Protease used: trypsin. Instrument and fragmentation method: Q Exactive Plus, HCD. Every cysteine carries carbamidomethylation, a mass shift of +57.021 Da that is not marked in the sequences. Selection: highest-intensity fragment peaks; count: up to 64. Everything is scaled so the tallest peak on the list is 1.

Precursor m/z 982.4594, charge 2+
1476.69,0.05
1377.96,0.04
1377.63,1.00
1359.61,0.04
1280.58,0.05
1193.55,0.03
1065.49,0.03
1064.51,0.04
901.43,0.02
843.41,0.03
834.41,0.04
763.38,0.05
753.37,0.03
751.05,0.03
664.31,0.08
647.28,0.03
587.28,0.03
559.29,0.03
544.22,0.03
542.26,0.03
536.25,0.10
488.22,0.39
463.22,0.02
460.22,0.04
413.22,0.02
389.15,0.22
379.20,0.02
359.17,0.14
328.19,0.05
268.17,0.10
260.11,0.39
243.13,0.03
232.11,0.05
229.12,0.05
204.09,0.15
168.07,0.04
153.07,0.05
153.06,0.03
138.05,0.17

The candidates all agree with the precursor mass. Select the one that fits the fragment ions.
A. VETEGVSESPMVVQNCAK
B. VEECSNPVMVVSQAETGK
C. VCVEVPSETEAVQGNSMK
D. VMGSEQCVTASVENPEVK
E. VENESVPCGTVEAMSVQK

C
Matching the b and y ions to the spectrum gives 2 for A, 1 for B, 13 for C, 0 for D and 1 for E.

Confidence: firm
Explained peaks: {"229.12": "int(VE)", "232.11": "a2", "260.11": "b2", "328.19": "int(VEV)", "359.17": "b3", "389.15": "int(CVE)", "460.22": "a4", "488.22": "b4", "536.25": "y5", "544.22": "int(PSETE)", "559.29": "a5", "587.28": "b5", "647.28": "y6-NH3", "664.31": "y6", "763.38": "y7", "834.41": "y8", "1064.51": "y10", "1193.55": "y11", "1280.58": "y12", "1359.61": "y13-H2O", "1377.63": "y13", "1476.69": "y14"}